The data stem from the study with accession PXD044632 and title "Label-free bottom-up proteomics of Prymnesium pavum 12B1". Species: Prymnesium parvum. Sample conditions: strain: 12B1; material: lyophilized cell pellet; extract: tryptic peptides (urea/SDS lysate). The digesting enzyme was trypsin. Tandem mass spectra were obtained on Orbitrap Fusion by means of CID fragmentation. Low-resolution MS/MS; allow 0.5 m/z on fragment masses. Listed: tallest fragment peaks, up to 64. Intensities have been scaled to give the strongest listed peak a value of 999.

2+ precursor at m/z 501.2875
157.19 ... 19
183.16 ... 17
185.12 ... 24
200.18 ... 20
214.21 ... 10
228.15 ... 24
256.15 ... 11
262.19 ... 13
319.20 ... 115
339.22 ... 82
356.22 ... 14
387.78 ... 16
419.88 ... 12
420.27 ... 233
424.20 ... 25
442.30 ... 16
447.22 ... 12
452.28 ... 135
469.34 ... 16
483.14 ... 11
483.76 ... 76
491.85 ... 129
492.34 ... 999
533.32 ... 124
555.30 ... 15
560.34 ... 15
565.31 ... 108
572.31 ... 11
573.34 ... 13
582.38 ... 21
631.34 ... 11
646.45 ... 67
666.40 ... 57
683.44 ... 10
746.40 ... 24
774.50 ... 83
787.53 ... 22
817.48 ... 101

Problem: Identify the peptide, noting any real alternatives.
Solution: QVQLLTGSR
Confidence in the match: 0.99

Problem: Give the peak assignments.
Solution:
228.15 → b2
262.19 → y2
319.20 → y3
339.22 → b3-NH3
420.27 → y4
452.28 → b4-NH3
469.34 → b4
492.34 → prec-H2O(2+)
533.32 → y5
565.31 → b5-NH3
582.38 → b5
646.45 → y6
666.40 → b6-NH3
683.44 → b6
774.50 → y7

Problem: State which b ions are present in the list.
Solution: b2, b4, b5 and b6.